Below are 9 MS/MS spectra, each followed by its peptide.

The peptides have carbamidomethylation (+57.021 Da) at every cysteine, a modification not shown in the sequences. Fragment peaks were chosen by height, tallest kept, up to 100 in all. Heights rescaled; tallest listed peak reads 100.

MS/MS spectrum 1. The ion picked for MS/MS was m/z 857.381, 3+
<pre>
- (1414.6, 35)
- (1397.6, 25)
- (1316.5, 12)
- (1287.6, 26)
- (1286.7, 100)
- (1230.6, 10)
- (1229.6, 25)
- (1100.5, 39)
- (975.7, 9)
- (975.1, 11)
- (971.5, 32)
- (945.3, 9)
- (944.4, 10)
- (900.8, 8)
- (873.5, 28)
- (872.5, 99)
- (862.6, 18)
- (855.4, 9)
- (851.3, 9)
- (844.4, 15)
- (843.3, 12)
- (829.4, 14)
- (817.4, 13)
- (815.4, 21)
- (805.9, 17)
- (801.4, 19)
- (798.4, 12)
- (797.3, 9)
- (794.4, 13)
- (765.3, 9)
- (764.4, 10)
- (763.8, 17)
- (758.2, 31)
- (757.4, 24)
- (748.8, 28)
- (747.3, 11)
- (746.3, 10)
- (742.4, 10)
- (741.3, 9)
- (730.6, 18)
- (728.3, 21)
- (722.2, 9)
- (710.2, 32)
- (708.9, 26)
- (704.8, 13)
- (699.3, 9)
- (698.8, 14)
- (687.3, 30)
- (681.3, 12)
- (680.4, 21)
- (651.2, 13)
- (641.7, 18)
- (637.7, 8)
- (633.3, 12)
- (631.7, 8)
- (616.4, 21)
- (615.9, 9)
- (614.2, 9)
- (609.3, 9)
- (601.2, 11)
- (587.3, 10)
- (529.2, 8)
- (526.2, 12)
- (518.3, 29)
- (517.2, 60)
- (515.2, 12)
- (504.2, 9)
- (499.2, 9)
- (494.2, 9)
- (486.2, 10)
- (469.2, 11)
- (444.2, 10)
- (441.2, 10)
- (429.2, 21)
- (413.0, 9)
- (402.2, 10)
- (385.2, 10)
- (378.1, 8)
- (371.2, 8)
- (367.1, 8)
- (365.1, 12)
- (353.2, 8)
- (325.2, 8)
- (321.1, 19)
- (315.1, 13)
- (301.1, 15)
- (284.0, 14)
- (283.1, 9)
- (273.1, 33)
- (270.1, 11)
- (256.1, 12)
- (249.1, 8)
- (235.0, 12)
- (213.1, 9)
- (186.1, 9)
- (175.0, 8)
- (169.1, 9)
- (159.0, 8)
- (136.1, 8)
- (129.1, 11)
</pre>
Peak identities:
- y1-H2O, 129.1
- imm(Y), 136.1
- b2, 235.0
- y3, 321.1
- b4-H2O, 385.2
- y4-H2O, 402.2
- b5-H2O, 486.2
- b5, 504.2
- y5, 517.2
- b6-H2O, 633.3
- b6, 651.2
- y6, 680.4
- y6 13C, 681.3
- y12²⁺, 687.3
- b7-H2O, 746.3
- b7, 764.4
- y7, 843.3
- y8, 944.4
- y11, 1316.5
Match: M(ox)SPATFINAM(ox)TGPDCTYYPVSSK
Est. probability: 90%
Bond coverage: 11 of 22; Protein match: Peptidase M16C associated (Tery_1179, Q116N7)

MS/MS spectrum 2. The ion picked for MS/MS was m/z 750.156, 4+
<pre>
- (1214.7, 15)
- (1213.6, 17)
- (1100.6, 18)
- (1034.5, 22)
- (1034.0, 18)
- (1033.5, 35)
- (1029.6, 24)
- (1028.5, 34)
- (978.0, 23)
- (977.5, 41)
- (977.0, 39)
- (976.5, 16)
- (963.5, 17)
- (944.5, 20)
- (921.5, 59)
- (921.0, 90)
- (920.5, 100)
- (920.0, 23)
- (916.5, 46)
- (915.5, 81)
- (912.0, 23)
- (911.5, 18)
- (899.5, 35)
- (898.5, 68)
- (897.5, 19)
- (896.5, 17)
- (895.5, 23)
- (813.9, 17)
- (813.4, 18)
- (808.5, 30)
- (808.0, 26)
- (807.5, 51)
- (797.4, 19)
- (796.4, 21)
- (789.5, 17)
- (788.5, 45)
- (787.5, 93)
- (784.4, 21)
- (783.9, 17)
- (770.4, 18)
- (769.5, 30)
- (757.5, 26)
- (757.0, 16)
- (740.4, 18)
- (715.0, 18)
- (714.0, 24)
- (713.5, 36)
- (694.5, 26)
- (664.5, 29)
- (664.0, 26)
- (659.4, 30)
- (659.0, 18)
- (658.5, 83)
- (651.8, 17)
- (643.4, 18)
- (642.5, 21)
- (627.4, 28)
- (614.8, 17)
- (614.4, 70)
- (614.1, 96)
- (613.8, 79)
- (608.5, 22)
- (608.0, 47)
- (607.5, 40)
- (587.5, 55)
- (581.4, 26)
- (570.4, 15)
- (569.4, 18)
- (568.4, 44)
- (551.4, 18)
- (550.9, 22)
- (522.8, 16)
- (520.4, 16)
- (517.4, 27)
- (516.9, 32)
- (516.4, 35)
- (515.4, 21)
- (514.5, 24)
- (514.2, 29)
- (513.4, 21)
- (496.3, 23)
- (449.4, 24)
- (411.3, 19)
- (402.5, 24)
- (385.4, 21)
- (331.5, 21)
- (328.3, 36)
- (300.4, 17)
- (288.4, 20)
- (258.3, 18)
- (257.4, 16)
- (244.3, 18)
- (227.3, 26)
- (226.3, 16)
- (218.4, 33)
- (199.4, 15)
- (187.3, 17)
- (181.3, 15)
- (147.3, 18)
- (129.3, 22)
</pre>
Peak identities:
- y4, 402.5
- b5-NH3, 514.2
- y5, 516.4
- y6, 587.5
- y7, 658.5
- b7-NH3, 740.4
- b7, 757.5
- y8, 787.5
- y8 13C, 788.5
- b8-H2O, 796.4
- b9-H2O, 895.5
- y9-H2O, 897.5
- y9, 915.5
- y9 13C, 916.5
- y10, 1028.5
- y10 13C, 1029.6
Match: QDTGELLGVHIIGLHASDLIQEAANAIAK
Est. probability: 99%
Bond coverage: 8 of 28; Protein match: Dihydrolipoyl dehydrogenase (Tery_3171, Q10ZM5)

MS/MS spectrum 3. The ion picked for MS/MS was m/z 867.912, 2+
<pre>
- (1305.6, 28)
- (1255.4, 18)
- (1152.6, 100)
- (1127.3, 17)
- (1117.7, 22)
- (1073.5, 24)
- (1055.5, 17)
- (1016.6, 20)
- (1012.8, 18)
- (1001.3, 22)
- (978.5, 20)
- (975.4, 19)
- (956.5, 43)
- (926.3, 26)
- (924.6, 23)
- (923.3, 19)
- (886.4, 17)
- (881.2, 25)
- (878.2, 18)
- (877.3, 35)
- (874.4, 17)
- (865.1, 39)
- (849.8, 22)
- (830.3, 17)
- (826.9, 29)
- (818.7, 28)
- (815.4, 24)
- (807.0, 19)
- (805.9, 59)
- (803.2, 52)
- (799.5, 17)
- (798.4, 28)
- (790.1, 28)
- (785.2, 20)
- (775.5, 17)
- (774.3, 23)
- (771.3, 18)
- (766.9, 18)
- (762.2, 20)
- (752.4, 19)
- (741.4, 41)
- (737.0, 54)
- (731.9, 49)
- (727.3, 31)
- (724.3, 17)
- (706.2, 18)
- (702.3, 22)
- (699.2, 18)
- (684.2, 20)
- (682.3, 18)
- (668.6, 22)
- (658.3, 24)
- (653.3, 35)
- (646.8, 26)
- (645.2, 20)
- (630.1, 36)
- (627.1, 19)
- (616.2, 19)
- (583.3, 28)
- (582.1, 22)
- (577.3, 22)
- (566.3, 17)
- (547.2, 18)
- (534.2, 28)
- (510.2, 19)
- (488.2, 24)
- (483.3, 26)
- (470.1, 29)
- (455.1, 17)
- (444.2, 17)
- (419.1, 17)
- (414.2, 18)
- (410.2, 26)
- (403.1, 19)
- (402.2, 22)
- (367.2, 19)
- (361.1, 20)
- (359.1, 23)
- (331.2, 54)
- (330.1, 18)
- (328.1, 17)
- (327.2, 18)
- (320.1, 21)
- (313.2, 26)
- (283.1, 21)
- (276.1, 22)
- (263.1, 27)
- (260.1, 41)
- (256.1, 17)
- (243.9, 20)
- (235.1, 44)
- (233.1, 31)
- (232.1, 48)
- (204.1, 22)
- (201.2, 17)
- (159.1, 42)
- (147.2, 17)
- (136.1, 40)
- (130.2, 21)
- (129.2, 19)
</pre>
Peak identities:
- imm(Y), 136.1
- y1, 147.2
- y2, 204.1
- a2, 232.1
- b2, 260.1
- b3-H2O, 313.2
- b3, 331.2
- y3, 367.2
- a4, 402.2
- a6, 616.2
- y11²⁺, 653.3
- y6, 724.3
- b11, 1255.4
- y11, 1305.6
Match: CVAVVDHMVDELYGK
Est. probability: 99%
Bond coverage: 8 of 14; Protein match: 3-dehydroquinate synthase (Tery_2977, Q110D9)

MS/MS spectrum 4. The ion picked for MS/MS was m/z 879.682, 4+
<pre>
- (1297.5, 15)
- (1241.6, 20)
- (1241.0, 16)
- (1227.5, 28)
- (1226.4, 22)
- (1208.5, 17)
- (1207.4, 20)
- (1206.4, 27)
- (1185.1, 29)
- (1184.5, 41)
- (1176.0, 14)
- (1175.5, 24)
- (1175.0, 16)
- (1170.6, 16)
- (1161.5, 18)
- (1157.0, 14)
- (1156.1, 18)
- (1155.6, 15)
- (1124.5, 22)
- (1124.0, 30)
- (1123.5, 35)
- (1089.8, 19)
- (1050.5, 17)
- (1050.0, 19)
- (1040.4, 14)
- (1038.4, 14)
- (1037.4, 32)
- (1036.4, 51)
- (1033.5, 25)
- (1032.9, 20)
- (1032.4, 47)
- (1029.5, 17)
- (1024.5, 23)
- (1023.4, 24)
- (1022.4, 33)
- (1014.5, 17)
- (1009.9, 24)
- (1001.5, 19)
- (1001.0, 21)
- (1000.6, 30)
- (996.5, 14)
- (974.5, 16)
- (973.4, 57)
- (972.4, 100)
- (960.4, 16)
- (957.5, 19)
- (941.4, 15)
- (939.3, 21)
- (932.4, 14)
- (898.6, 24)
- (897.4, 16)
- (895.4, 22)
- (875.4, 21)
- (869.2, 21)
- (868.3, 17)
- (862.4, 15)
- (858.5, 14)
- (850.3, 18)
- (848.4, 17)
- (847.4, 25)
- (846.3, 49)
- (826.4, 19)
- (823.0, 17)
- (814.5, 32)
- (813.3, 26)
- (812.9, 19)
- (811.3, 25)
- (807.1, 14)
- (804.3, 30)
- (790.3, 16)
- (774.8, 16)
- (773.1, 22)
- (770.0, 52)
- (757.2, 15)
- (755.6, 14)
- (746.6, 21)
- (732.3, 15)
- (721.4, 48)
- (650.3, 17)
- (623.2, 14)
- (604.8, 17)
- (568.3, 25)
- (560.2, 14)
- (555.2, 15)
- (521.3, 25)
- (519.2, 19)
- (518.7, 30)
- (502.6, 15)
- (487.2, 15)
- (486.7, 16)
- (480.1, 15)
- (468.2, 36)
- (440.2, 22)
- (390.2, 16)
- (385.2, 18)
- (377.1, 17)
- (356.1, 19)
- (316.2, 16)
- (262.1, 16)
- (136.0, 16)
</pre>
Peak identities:
- y2, 262.1
- y3, 390.2
- a4, 440.2
- b4, 468.2
- y9²⁺, 518.7
- y4, 521.3
- b10²⁺, 568.3
- y5, 650.3
- y6, 721.4
- b14²⁺, 755.6
- b7, 811.3
- y7, 868.3
- precursor-H2O⁴⁺, 875.4
- y8, 939.3
- b9, 1022.4
- b9 13C, 1023.4
- y19²⁺, 1032.4
- y9, 1036.4
- y9 13C, 1037.4
- y21²⁺, 1156.1
- b22²⁺, 1184.5
- b11, 1206.4
- b11 13C, 1207.4
Match: GCLHPDMPNLAFVGFVRPTIGSIPAM(ox)AEMQSR
Est. probability: 99%
Bond coverage: 16 of 31; Protein match: 4-hydroxybenzoate brominase (decarboxylating) (Tery_3826, Q10Y04)

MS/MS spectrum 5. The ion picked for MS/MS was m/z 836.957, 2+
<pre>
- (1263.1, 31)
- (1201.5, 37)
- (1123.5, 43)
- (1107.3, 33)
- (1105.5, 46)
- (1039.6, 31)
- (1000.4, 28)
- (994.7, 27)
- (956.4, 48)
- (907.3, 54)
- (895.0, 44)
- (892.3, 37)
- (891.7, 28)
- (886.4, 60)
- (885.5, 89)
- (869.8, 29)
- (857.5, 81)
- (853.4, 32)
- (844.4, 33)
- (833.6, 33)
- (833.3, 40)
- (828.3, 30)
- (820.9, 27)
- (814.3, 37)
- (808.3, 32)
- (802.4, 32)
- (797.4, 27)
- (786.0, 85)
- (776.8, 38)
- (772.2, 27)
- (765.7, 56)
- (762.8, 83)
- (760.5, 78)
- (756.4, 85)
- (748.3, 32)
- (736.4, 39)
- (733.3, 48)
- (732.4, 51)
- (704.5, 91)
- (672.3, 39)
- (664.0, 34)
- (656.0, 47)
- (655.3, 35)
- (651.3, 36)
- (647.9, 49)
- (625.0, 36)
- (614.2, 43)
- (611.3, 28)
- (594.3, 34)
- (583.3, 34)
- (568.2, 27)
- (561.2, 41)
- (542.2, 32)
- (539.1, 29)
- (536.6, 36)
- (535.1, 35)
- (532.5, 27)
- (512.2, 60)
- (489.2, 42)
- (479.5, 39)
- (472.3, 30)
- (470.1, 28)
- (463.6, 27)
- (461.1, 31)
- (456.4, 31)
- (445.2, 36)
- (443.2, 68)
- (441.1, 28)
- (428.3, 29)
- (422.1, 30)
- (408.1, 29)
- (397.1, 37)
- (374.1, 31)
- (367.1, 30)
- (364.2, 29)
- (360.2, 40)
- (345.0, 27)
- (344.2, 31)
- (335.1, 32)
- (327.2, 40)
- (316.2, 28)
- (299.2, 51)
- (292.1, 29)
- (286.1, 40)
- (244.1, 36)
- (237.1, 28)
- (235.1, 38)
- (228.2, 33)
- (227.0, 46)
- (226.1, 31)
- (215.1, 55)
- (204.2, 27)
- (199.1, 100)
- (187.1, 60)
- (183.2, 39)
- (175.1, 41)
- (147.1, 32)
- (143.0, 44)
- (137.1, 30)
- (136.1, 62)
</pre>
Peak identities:
- imm(Y), 136.1
- y1, 147.1
- a2, 199.1
- b2, 227.0
- y3 or b3, 374.1
- y5, 651.3
- y7, 885.5
- y7 13C, 886.4
Match: LIFVESVPHNYVQK
Est. probability: 90%
Bond coverage: 4 of 13; Protein match: Glycosyl transferase, group 1 (Tery_1099, Q116W0)

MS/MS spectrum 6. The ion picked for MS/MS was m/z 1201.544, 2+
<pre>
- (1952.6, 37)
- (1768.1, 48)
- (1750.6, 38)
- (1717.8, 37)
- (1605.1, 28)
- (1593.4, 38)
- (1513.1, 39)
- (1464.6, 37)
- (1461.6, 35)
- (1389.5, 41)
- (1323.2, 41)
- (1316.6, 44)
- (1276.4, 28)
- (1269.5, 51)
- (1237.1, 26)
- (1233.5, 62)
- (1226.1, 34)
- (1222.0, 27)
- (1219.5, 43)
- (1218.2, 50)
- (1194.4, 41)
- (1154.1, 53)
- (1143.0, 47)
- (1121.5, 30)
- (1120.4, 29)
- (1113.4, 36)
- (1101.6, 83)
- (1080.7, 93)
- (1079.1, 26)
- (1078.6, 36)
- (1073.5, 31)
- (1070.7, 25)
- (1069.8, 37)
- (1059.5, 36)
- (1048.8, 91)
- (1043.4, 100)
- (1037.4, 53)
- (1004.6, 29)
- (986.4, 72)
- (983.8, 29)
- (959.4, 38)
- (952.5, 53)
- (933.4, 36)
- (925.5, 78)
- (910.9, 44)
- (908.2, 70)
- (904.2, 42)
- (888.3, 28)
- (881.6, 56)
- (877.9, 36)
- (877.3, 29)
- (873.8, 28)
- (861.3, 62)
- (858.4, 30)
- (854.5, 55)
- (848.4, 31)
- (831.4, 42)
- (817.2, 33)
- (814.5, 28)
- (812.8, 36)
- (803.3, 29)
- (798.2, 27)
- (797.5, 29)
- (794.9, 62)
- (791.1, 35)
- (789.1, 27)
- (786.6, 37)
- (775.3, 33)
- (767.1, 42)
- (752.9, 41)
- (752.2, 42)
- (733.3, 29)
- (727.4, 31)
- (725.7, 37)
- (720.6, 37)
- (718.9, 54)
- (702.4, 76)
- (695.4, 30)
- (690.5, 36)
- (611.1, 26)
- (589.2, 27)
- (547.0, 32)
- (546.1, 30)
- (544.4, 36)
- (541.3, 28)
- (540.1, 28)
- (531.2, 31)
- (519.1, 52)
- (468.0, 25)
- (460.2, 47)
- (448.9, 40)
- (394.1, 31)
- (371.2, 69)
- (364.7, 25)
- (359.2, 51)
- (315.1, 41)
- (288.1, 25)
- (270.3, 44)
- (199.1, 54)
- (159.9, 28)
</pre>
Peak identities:
- b2, 199.1
- y2, 288.1
- y3, 359.2
- y4, 460.2
- y5, 589.2
- y6, 702.4
- y7, 831.4
- y16²⁺, 952.5
- y8, 959.4
- y10, 1233.5
Match: VVAATGDGGFM(ox)M(ox)NCQELETALR
Est. probability: 90%
Bond coverage: 10 of 21; Protein match: Acetolactate synthase, large subunit (Tery_1928, Q113Z1)

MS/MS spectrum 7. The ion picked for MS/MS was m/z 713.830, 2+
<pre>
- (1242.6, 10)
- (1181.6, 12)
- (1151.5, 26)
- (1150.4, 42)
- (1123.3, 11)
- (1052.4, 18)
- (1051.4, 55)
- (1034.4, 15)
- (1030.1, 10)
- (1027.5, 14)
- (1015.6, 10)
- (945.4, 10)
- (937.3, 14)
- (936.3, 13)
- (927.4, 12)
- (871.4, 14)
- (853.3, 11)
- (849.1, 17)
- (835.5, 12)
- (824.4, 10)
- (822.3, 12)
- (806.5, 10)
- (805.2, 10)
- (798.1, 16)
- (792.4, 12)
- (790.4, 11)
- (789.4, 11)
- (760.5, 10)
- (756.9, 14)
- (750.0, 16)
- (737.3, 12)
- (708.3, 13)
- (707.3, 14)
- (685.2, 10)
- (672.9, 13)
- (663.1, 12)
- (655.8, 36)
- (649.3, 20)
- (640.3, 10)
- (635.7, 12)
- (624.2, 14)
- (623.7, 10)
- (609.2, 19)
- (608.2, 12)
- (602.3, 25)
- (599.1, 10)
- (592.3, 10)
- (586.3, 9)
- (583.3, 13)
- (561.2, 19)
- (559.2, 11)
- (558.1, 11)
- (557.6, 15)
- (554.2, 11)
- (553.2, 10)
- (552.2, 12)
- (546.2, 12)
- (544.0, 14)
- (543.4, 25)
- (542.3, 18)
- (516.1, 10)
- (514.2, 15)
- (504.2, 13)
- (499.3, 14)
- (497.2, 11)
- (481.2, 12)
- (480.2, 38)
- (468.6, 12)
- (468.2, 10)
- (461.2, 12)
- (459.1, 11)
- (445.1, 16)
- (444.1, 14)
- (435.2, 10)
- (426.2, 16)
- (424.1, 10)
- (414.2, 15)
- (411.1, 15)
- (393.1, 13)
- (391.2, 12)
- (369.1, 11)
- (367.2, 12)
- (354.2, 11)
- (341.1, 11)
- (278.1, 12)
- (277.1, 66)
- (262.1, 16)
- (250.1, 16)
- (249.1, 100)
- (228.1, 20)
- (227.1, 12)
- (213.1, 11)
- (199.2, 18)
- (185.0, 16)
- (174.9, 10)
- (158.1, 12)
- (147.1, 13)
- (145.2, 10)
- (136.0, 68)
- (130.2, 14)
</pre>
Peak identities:
- y1, 147.1
- a2, 249.1
- y2, 262.1
- b2, 277.1
- y6²⁺, 354.2
- y3, 393.1
- y8²⁺, 468.6
- y4, 480.2
- y4 13C, 481.2
- y6, 707.3
- y7, 822.3
- y8, 936.3
- b9, 1034.4
- y9, 1051.4
- y9 13C, 1052.4
- y10, 1150.4
- y10 13C, 1151.5
Match: YLVDNDNLSMDK
Est. probability: 99%
Bond coverage: 9 of 11; Protein match: Transglutaminase-like (Tery_1534, Q115K9)

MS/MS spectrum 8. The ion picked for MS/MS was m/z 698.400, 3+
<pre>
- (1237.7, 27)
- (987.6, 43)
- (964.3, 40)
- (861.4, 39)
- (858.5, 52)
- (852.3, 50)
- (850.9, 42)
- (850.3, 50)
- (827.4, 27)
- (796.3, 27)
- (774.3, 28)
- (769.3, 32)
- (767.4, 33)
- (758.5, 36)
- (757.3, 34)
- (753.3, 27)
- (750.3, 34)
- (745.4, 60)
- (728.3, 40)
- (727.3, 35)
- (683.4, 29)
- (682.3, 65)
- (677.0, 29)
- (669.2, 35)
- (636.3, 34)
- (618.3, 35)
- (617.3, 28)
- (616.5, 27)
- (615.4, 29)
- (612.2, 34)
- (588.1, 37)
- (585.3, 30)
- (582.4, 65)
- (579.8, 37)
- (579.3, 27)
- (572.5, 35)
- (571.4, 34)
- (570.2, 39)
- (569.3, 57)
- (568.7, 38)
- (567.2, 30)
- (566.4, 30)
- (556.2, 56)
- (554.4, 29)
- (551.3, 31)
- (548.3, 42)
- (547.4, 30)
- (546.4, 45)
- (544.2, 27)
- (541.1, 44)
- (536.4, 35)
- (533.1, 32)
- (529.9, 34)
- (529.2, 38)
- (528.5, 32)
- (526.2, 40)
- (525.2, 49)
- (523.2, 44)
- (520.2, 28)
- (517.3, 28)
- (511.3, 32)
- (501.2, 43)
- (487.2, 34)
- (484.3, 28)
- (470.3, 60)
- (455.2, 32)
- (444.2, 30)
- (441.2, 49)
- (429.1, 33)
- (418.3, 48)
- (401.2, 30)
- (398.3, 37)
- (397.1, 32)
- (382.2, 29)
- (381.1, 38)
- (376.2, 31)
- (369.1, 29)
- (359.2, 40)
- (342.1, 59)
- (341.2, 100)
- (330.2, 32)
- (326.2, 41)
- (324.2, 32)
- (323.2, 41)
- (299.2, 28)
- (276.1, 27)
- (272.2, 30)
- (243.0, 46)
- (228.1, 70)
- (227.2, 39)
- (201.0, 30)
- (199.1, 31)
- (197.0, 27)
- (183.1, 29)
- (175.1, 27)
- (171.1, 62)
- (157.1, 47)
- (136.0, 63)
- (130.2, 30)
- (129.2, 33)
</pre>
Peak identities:
- b2, 228.1
- b3, 341.2
- y4-NH3, 401.2
- y4, 418.3
- b4, 470.3
- y5, 546.4
- y6, 617.3
- b11²⁺, 618.3
- y7, 745.4
- b14²⁺, 774.3
- y8, 858.5
- y9, 987.6
Match: VQIEIVVPDIELQAQSLAK
Est. probability: 99%
Bond coverage: 9 of 18; Protein match: DUF1995 domain-containing protein (Tery_2247, Q112U8)

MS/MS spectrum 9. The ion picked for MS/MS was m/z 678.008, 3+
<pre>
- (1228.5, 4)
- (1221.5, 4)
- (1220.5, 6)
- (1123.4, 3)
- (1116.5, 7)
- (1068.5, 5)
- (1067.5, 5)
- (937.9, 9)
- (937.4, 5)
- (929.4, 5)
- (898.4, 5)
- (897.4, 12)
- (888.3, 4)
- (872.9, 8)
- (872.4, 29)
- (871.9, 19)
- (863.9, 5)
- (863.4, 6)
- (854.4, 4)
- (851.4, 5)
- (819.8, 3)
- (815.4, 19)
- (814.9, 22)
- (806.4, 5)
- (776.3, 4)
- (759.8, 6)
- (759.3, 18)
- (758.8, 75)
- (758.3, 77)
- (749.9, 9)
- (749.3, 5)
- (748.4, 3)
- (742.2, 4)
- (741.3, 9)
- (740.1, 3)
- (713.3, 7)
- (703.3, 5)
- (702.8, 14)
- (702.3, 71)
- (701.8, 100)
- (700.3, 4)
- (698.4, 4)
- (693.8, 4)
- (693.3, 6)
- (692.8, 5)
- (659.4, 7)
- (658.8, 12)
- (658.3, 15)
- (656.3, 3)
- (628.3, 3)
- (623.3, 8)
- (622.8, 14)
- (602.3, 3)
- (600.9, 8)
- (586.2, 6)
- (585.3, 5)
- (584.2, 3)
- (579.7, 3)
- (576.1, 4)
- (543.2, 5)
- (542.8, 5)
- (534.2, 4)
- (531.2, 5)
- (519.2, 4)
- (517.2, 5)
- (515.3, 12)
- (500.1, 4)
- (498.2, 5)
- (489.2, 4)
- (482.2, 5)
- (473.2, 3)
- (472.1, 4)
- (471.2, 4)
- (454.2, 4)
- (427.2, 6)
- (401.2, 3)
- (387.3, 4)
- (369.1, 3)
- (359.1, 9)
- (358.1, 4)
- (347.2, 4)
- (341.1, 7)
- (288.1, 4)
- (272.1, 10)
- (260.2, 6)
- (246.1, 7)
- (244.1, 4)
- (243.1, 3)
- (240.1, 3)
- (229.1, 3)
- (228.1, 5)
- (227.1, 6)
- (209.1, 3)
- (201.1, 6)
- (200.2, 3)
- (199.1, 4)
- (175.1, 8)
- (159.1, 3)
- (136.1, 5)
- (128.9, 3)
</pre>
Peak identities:
- b2, 159.1
- y1, 175.1
- b3-H2O, 272.1
- b7²⁺, 359.1
- y4, 515.3
- b5, 517.2
- y11²⁺, 622.8
- y12²⁺, 658.3
- y13²⁺, 701.8
- y6-NH3, 741.3
- y6-NH3 13C, 742.2
- y6, 758.3
- y14²⁺, 758.8
- y15²⁺, 814.9
- y16²⁺, 872.4
- y8-NH3, 897.4
- y8-NH3 13C, 898.4
- y17²⁺, 937.9
Match: GTMNLLSACGLGVSRPNER
Est. probability: 98%
Bond coverage: 10 of 18; Protein match: ATP phosphoribosyltransferase (hisG, Q118Q1)

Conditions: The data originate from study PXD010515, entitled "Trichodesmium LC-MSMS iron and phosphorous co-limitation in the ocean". Source organism: Trichodesmium erythraeum IMS101. Experimental condition: strain: IMS101. Proteins were digested with trypsin. Acquired on Orbitrap Fusion. Low-resolution MS/MS; allow 0.5 m/z on fragment masses.